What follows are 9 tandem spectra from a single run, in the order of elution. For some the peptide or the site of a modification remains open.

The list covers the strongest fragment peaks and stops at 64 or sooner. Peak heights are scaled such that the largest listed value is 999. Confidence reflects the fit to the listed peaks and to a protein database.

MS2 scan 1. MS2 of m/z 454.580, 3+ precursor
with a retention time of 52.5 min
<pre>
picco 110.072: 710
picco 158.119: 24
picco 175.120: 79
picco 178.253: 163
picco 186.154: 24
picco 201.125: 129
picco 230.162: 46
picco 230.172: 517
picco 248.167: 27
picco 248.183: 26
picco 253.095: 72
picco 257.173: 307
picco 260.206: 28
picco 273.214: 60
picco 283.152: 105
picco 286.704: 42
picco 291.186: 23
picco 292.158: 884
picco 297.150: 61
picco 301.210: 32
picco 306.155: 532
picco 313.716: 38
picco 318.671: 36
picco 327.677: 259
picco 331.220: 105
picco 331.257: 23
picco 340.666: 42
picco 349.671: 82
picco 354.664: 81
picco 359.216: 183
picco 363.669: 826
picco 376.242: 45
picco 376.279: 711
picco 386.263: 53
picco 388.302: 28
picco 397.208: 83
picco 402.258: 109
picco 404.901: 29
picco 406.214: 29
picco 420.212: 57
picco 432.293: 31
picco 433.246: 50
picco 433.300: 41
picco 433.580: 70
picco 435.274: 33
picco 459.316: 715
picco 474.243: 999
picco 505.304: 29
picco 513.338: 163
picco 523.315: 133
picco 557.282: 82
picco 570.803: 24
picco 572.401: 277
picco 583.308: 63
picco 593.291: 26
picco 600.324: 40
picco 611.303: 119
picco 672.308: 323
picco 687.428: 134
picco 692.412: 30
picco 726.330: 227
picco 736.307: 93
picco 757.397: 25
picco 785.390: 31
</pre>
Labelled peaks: 376.28 y1, 523.32 y2, 359.22 b1, 474.24 b2, 611.30 b3, 306.16 b3^2, 726.33 b4, 363.67 b4^2, 420.21 b5^2, 459.32 y2-CH4SO, 505.30 y2-H2O, 572.40 y3-CH4SO, 687.43 y4-CH4SO, 593.29 b3-H2O, 297.15 b3-H2O^2, 354.66 b4-H2O^2, 331.22 a1, 583.31 a3, 433.25 precursor-CH4SO^3, 253.10 internal-DH, 110.07 immonium H, 230.17 intact tag, 433.58 precursor-CH4SO^3+i
Plausible peptides:
1. [TMT6plex]-EDHDLM[Oxidation]K[TMT6plex]: 99%
Monoisotopic mass: 1360.7062 Da

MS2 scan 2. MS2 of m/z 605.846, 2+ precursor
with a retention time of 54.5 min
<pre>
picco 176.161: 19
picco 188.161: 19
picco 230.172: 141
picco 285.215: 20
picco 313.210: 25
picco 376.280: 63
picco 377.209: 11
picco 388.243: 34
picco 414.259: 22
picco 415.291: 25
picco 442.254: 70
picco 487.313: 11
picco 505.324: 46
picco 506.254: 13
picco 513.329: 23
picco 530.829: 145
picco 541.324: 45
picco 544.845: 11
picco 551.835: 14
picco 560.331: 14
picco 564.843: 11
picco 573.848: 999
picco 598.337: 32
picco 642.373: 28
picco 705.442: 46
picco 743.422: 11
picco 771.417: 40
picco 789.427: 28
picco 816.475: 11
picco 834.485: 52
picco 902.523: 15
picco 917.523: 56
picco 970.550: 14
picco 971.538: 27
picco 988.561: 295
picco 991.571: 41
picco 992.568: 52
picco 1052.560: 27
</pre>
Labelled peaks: no assignments
Plausible peptides: no peptide assigned

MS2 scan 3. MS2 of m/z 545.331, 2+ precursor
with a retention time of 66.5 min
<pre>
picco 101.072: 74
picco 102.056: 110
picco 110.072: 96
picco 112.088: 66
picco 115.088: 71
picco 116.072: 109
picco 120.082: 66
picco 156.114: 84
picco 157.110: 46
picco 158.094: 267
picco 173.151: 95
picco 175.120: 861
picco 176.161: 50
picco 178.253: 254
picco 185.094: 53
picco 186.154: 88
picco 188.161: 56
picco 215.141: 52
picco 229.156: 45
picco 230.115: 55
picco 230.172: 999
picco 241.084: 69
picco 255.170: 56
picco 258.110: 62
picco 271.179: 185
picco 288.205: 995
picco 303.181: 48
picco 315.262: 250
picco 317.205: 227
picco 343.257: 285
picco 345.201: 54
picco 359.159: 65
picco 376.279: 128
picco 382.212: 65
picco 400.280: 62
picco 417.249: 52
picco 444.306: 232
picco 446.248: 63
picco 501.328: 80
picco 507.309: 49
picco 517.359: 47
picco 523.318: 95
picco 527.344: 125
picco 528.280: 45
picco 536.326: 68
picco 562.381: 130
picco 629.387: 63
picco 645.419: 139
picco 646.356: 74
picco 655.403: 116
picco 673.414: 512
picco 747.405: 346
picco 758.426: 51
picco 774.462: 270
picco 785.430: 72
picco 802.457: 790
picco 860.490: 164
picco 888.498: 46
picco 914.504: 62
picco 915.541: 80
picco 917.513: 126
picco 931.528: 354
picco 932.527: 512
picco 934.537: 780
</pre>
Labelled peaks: 175.12 y1, 288.21 y2, 417.25 y3, 646.36 y5, 747.41 y6, 343.26 b1, 444.31 b2, 673.41 b4, 802.46 b5, 915.54 b6, 157.11 y1-H2O, 158.09 y1-NH3, 271.18 y2-NH3, 528.28 y4-NH3, 527.34 b3-H2O, 655.40 b4-H2O, 785.43 b5-NH3, 315.26 a1, 517.36 a3, 645.42 a4, 774.46 a5, 536.33 precursor-H2O^2, 230.12 internal-TQ, 258.11 internal-QE, 359.16 internal-TQE, 101.07 immonium Q, 102.06 immonium E, 112.09 immonium R-NH3, 230.17 intact tag
Plausible peptides:
1. [TMT6plex]-LTTQELR: 60%
2. something else: 40%

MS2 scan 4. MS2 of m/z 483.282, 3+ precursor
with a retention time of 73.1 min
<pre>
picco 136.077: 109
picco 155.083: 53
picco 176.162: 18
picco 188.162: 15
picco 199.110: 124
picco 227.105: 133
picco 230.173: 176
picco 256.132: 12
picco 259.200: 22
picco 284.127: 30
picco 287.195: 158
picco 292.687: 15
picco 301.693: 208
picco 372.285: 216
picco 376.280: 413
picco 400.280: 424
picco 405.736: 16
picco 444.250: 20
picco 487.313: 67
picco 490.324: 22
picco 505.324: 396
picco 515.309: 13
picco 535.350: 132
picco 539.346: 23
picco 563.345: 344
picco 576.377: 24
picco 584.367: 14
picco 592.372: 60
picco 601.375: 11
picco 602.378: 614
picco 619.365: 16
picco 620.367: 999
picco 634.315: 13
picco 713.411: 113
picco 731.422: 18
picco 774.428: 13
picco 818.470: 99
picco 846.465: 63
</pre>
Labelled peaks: 376.28 y1, 505.32 y2, 602.38 y3, 301.69 y3^2, 731.42 y4, 846.47 b5, 487.31 y2-H2O, 584.37 y3-H2O, 292.69 y3-H2O^2, 713.41 y4-H2O, 818.47 a5, 230.17 intact tag
Plausible peptides:
1. [Acetyl]-MK[TMT6plex]VSEPEK[TMT6plex]: 55%
2. something else: 45%

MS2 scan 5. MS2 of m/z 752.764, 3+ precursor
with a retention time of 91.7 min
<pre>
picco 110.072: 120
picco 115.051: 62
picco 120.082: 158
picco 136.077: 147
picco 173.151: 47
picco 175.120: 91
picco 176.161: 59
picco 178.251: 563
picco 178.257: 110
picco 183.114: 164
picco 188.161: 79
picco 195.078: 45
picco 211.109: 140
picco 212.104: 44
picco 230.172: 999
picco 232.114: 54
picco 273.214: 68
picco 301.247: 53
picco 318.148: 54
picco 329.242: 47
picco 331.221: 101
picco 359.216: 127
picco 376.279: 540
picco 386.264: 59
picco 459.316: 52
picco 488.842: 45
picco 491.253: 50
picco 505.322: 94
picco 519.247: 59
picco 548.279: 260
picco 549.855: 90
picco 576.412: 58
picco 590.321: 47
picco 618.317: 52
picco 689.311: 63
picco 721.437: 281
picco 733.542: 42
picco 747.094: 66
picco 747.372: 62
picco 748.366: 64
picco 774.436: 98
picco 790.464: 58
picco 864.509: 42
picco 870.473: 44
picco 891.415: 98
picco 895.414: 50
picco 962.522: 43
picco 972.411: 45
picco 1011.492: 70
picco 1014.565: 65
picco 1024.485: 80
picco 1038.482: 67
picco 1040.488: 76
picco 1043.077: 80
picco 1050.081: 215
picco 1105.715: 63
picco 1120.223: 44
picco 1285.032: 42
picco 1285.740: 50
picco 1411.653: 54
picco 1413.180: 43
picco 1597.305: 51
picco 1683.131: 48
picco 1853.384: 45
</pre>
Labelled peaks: no assignments
Plausible peptides: no peptide assigned

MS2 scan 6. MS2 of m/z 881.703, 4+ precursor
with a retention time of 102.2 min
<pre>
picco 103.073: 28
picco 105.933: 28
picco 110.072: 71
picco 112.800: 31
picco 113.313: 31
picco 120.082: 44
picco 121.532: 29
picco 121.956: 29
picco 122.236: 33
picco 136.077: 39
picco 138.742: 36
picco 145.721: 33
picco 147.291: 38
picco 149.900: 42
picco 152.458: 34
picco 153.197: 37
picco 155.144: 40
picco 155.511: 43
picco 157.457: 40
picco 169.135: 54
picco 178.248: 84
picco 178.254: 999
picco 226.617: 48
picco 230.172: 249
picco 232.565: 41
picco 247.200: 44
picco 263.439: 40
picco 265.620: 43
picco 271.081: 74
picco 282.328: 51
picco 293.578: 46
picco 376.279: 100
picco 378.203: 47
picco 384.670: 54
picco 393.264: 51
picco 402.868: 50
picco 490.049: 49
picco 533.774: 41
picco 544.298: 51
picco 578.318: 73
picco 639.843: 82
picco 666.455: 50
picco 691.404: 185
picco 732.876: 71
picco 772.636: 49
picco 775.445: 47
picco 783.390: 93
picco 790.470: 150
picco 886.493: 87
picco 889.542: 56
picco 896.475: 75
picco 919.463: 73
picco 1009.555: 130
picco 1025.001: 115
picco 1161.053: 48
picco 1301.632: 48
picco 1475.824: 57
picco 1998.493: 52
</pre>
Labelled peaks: no assignments
Plausible peptides: no reliable match

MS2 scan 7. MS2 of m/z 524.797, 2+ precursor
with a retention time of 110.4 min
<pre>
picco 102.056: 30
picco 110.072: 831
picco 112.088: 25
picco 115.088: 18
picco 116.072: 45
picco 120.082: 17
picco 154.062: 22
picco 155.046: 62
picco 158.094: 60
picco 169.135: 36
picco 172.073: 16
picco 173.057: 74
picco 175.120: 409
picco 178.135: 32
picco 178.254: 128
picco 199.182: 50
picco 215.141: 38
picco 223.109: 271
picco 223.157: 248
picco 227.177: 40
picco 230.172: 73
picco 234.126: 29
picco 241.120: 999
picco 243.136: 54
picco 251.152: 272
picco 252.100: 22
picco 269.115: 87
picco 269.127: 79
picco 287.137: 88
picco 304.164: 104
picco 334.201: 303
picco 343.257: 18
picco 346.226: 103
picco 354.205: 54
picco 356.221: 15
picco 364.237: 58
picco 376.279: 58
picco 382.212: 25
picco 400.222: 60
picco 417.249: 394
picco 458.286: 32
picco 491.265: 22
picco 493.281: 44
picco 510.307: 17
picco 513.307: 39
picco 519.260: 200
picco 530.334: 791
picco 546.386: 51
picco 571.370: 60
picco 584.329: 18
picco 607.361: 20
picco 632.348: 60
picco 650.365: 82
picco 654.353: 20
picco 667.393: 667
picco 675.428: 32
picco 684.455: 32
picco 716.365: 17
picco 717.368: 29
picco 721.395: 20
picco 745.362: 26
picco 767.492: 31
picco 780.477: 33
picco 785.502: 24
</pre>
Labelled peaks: no assignments
Plausible peptides: no reliable match

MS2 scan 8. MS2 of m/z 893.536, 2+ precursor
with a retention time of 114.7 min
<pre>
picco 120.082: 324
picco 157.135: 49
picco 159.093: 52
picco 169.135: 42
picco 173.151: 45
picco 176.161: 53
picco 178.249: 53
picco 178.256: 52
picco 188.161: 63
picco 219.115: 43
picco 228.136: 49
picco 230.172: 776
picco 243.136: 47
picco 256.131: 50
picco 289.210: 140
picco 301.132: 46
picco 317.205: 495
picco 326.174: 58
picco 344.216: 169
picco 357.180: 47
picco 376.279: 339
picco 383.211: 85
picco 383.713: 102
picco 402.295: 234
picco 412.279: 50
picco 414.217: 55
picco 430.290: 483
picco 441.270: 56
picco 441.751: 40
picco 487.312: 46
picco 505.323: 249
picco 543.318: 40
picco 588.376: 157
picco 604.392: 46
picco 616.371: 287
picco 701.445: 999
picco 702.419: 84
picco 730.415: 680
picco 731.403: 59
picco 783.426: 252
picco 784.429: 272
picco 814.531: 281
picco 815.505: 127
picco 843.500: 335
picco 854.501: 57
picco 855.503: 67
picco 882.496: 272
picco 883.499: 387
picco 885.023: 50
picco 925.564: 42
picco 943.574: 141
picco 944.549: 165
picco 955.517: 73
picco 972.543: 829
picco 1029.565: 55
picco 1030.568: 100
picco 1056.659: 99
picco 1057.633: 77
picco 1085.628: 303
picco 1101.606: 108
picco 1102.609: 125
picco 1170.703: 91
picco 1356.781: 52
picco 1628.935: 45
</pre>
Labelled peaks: 376.28 y1, 505.32 y2, 604.39 y3, 701.45 y4, 814.53 y5, 943.57 y6, 1056.66 y7, 1170.70 y8, 1356.78 y9, 317.21 b1, 430.29 b2, 616.37 b3, 730.42 b4, 843.50 b5, 972.54 b6, 1085.63 b7, 487.31 y2-H2O, 925.56 y6-H2O, 412.28 b2-H2O, 955.52 b6-NH3, 289.21 a1, 402.30 a2, 588.38 a3, 702.42 a4, 815.51 a5, 944.55 a6, 1057.63 a7, 885.02 precursor-NH3^2, 228.14 internal-NL, 243.14 internal-LE, 301.13 internal-WN, 326.17 internal-PVE, 357.18 internal-NLE, 414.22 internal-LWN, 159.09 immonium W, 230.17 intact tag
Plausible peptides:
1. [TMT6plex]-SLWNLELPVEK[TMT6plex]: 99%
Monoisotopic mass: 1785.0442 Da

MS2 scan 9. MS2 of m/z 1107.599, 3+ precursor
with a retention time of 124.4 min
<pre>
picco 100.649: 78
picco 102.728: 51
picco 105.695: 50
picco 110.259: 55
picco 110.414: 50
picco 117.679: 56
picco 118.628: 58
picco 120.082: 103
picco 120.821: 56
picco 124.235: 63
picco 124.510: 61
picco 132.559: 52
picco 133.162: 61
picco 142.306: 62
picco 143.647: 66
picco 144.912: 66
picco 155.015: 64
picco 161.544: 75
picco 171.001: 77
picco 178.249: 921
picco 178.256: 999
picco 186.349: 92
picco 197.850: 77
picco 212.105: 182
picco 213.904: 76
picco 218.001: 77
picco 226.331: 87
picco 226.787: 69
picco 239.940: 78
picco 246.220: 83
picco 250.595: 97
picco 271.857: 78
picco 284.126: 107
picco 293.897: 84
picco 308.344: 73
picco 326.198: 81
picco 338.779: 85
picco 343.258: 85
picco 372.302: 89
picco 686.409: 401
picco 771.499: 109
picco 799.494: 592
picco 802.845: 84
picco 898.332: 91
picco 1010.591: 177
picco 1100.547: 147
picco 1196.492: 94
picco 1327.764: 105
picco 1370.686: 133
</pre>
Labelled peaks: no assignments
Plausible peptides: unassigned

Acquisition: Species: Desulfitobacterium hafniense DCB-2. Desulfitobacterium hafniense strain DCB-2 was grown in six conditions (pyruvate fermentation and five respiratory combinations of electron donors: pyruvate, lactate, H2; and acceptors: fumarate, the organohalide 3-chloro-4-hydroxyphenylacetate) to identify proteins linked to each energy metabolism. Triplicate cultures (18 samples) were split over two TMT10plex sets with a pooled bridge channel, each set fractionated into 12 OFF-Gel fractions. Conditions of this sample: strain: DCB-2; material: cells; extract: OFF-Gel peptide fraction; fraction: 02. Proteins were digested with trypsin. MS/MS on Orbitrap Fusion Lumos, fragmentation by HCD.